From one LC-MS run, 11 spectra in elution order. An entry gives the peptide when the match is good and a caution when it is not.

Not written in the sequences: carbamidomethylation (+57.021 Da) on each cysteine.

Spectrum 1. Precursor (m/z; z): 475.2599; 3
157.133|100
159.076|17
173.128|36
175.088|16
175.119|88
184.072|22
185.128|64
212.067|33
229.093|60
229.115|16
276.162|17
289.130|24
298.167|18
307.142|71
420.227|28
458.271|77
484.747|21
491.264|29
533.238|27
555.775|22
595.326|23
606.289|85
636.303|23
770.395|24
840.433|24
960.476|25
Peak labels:
y1+	175.119
y4+	458.271
y5+	595.326
y5++	298.167
y8+	840.433
y10++	484.747
b2+	185.128
a2+	157.133
internal AS	159.076
Leading candidate: LAASLGAASSHPVSR (0.90)
Calculated mass: 1422.7579 Da
Error: -0.0 ppm
Backbone bonds with an ion: 6 of 14
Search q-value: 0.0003
Taxon: Pseudomonas aeruginosa

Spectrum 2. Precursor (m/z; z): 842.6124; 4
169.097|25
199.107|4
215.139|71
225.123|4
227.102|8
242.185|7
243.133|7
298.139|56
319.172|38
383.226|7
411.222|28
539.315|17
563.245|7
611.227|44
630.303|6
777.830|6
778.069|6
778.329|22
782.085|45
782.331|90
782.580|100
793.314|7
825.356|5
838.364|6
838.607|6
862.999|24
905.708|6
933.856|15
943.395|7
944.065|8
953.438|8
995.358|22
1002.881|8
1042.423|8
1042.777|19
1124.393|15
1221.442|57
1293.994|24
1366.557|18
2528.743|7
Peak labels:
y3+	319.172
y5+	563.245
y9+	995.358
y10+	1124.393
y11+	1221.442
y11++	611.227
y17++	933.856
y23++	1293.994
y23+++	862.999
y24+++	905.708
y25+++	943.395
y28++++	782.085
b2+	243.133
b4+	411.222
b2-H2O+	225.123
a2+	215.139
a4+	383.226
precursor-NH3++++	838.364
internal PA	169.097
internal PE-CO	199.107
internal PE	227.102
internal LK	242.185
internal PAE	298.139
internal PAELK	539.315
y28++++ isotope	782.331
y28++++ 2nd isotope	782.580
Leading candidate: EIPAELKPENQDHSADDEKPESDDDEDSGR (0.90)
Calculated mass: 3366.4244 Da
Error: -1.2 ppm
Backbone bonds with an ion: 11 of 29
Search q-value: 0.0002
Taxon: Pseudomonas aeruginosa

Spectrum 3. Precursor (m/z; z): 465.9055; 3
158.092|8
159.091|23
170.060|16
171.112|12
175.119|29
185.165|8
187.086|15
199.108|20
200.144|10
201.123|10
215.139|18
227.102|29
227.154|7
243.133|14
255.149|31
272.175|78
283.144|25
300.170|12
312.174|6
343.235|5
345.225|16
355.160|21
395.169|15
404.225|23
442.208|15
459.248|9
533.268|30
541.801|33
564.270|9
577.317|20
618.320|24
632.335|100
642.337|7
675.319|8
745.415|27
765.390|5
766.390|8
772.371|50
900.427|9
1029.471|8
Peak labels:
y1+	175.119
y2+	312.174
y3+	459.248
y5+	675.319
y6+	772.371
y7+	900.427
y8+	1029.471
b2+	171.112
y1-NH3+	158.092
y7-NH3++	442.208
Leading candidate: LGVPEQPSEFHR (0.99)
Calculated mass: 1394.6943 Da
Error: +0.3 ppm
Backbone bonds with an ion: 8 of 11
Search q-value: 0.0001
Taxon: Pseudomonas aeruginosa

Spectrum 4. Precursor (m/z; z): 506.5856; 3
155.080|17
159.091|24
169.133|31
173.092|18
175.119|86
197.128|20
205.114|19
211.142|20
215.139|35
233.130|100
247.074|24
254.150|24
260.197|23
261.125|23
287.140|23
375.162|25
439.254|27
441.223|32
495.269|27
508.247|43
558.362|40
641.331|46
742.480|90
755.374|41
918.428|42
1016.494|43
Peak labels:
y1+	175.119
y3+	441.223
y5+	641.331
y6+	755.374
y7+	918.428
y8++	508.247
b2+	261.125
b2-CH4SO+	197.128
b4-CH4SO+	439.254
a2+	233.130
internal LP	211.142
internal PYN	375.162
Leading candidate: M[+15.9949]LELPYNSLHER (0.99)
Calculated mass: 1516.7344 Da
Error: +0.4 ppm
Backbone bonds with an ion: 7 of 11
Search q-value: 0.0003
Taxon: Pseudomonas aeruginosa

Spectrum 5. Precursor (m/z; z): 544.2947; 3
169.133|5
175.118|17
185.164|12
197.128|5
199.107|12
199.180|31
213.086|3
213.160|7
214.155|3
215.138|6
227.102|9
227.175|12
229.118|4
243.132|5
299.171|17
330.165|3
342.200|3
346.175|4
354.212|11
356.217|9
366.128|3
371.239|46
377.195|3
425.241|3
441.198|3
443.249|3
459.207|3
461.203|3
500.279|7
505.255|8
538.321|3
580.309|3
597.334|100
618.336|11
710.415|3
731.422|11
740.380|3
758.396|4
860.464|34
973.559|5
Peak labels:
y1+	175.118
y3+	371.239
y4+	500.279
y5+	597.334
y5++	299.171
y6+	710.415
b2+	213.160
b3+	342.200
b4+	443.249
b7+	758.396
y3-NH3+	354.212
y5-NH3+	580.309
b4-H2O+	425.241
b5-H2O+	538.321
b7-H2O+	740.380
a2+	185.164
internal PV-CO	169.133
internal PV	197.128
internal PE-CO	199.107
internal TL	215.138
internal PE	227.102
internal VE	229.118
internal VET	330.165
internal DSY	366.128
internal ETLD	459.207
Leading candidate: LVETLDSYIPEPVR (0.99)
Calculated mass: 1629.8614 Da
Error: +0.5 ppm
Backbone bonds with an ion: 9 of 13
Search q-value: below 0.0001
Taxon: Pseudomonas aeruginosa
Further peaks fit a co-eluting peptide: IIELLQMAR/2 at m/z 543.82, with b2+ 227.175, b3+ 356.217, y3+ 377.195, y4+ 505.255, y5+ 618.336, y6+ 731.422, y7+ 860.464

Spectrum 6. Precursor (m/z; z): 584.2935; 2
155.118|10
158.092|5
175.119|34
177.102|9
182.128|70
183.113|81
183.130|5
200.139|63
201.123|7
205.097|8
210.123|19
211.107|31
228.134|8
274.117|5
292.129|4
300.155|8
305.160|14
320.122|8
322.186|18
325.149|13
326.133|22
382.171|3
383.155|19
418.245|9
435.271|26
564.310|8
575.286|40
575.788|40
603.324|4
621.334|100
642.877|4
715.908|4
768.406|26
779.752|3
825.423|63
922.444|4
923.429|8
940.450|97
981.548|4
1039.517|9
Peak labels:
y1+	175.119
y2+	322.186
y3+	435.271
y4+	564.310
y5+	621.334
y6+	768.406
y7+	825.423
y8+	940.450
y9+	1039.517
b2+	228.134
y1-NH3+	158.092
y2-NH3+	305.160
y3-NH3+	418.245
y5-H2O+	603.324
y8-H2O+	922.444
y8-NH3+	923.429
b2-H2O+	210.123
b2-NH3+	211.107
b3-H2O+	325.149
b3-NH3+	326.133
b4-H2O+	382.171
b4-NH3+	383.155
a2+	200.139
precursor-H2O++	575.286
internal GF-CO	177.102
internal GF	205.097
internal GEL	300.155
internal DGF	320.122
precursor-H2O++ isotope	575.788
Leading candidate: QVDGFGELFR (0.99)
Calculated mass: 1166.5720 Da
Error: +0.4 ppm
Backbone bonds with an ion: 9 of 9
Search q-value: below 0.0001
Taxon: Pseudomonas aeruginosa

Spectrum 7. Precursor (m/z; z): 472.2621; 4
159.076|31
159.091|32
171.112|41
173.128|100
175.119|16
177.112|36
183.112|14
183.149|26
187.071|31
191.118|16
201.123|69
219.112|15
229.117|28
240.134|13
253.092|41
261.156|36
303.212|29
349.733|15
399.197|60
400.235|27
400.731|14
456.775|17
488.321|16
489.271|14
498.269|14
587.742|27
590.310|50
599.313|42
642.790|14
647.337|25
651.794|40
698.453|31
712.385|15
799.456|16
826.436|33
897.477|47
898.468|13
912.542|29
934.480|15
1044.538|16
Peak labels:
y2+	261.156
y5+	590.310
b7+	799.456
b7++	400.235
b8+	912.542
b8++	456.775
Leading candidate: LLHIHANIPGVMSEINK (0.90)
Calculated mass: 1885.0244 Da
Error: -2.7 ppm
Backbone bonds with an ion: 4 of 16
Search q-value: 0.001
Taxon: Pseudomonas aeruginosa
Further peaks fit a co-eluting peptide: GLSLFANLTVHDK/3 at m/z 472.26, with b2+ 171.112, y3+ 399.197, y4+ 498.269, y5+ 599.313, y8+ 897.477

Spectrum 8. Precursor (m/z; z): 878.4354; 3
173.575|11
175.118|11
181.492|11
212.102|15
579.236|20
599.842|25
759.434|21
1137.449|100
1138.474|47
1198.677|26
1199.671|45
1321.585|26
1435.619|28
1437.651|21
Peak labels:
y6+	759.434
y11+	1198.677
y11++	599.842
b6+	579.236
b12+	1137.449
b14+	1321.585
b15+	1435.619
internal NP	212.102
Leading candidate: [-17.0265]-QMGAAHASVADDLANPASAILDIDRK (0.60)

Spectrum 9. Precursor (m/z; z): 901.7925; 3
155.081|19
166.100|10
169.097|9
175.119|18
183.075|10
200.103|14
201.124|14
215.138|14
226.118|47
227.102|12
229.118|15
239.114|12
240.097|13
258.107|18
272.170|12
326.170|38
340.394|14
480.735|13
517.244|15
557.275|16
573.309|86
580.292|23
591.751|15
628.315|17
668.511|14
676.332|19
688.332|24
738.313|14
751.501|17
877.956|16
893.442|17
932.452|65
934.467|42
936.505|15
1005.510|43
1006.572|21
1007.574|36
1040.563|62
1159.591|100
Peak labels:
y1+	175.119
y5+	573.309
y6+	688.332
y8+	934.467
y9+	1005.510
y11+	1159.591
y11++	580.292
y12-H2O++	628.315
b2-H2O+	169.097
internal PGA	226.118
internal PQAM[+15.9949]L	557.275
Leading candidate: VSVPQAM[+15.9949]LAFQELNPGAFVDGNINR (0.90)
Calculated mass: 2702.3486 Da
Error: +2.6 ppm
Backbone bonds with an ion: 6 of 24
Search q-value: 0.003
Taxon: Pseudomonas aeruginosa

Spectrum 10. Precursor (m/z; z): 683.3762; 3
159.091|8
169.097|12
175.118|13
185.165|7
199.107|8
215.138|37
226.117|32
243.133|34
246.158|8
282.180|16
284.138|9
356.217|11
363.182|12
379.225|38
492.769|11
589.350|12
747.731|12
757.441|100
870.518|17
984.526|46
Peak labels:
y3+	363.182
y5+	589.350
y7+	757.441
y7++	379.225
y8+	870.518
b2+	243.133
b3+	356.217
a2+	215.138
internal PA	169.097
internal IPA	282.180
Leading candidate: LELVSTSYDGIIPALLTDK (0.90)
Calculated mass: 2047.1089 Da
Error: -1.0 ppm
Backbone bonds with an ion: 6 of 18
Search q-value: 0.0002
Taxon: Pseudomonas aeruginosa

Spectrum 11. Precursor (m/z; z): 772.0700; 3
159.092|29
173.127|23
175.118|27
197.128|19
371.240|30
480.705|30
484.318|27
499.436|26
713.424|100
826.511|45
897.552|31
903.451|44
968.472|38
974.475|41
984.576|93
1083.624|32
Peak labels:
y1+	175.118
y3+	371.240
y4+	484.318
y6+	713.424
y7+	826.511
y8+	897.552
y9+	984.576
internal PV	197.128
Leading candidate: DGPSAGIGMCTALVSAITQIPVR (0.90)
Calculated mass: 2313.1821 Da
Error: +2.6 ppm
Backbone bonds with an ion: 7 of 22
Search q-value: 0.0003

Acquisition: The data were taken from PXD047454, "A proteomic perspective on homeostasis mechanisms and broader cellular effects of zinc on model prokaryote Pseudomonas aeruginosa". The sample was obtained from Pseudomonas aeruginosa PAO1. Sample details: material: cells; medium: M9 minimal medium; time: 16 h (mid-log phase). Digestion enzyme: trypsin. The spectra were recorded on Q Exactive.